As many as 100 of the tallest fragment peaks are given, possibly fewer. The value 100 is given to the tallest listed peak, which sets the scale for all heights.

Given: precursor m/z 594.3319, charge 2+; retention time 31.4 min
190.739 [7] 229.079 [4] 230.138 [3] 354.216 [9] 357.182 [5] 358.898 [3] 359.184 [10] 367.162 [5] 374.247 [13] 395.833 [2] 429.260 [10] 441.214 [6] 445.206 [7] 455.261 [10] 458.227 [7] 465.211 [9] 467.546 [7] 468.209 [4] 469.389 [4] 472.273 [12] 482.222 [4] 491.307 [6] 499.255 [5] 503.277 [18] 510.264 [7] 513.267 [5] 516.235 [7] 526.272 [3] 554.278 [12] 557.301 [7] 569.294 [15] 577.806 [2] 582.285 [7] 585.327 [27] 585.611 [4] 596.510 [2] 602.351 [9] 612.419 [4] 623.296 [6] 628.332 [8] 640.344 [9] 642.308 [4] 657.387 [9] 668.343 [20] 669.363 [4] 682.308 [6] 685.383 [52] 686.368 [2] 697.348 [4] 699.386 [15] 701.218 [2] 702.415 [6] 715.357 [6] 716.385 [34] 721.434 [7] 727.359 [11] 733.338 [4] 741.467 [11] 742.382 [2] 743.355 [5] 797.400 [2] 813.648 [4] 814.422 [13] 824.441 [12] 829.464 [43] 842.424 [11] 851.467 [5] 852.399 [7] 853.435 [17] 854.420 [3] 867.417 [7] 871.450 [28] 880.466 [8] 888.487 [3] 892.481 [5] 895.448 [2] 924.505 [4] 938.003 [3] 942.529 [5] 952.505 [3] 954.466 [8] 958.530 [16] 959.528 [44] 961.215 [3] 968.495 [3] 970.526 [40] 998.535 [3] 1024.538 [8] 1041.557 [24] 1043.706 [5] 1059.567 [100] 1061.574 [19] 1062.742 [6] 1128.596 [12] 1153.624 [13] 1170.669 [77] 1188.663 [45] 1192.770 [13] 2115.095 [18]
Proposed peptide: KTEINVEGVAK (0.99)
PTMs: none
Elemental formula: C51H90N14O18
Calculated monoisotopic mass: 1186.6558 Da
Precursor error: -5.5 ppm
Backbone bonds with an ion: 10 of 10
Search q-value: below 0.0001
Measured neutral mass: 1186.649 Da
Residues the ladder does not order: none
Fragment matches:
| m/z | ion |
|---|---|
| 374.247 | y4+ |
| 503.277 | y5+ |
| 602.351 | y6+ |
| 716.385 | y7+ |
| 829.464 | y8+ |
| 958.530 | y9+ |
| 1059.567 | y10+ |
| 472.273 | b4+ |
| 685.383 | b6+ |
| 814.422 | b7+ |
| 871.450 | b8+ |
| 970.526 | b9+ |
| 1041.557 | b10+ |
| 569.294 | b5-NH3+ |
| 797.400 | b7-NH3+ |
| 853.435 | b8-H2O+ |
| 854.420 | b8-NH3+ |
| 952.505 | b9-H2O+ |
| 1024.538 | b10-NH3+ |
| 657.387 | a6+ |
| 942.529 | a9+ |
| 585.327 | precursor-H2O++ |
| 458.227 | int(TEIN) |

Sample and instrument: Sample source (organism): Homo sapiens. Conditions of this sample: material: esophageal biopsy. Enzyme: trypsin. Data acquired on timsTOF Pro 2.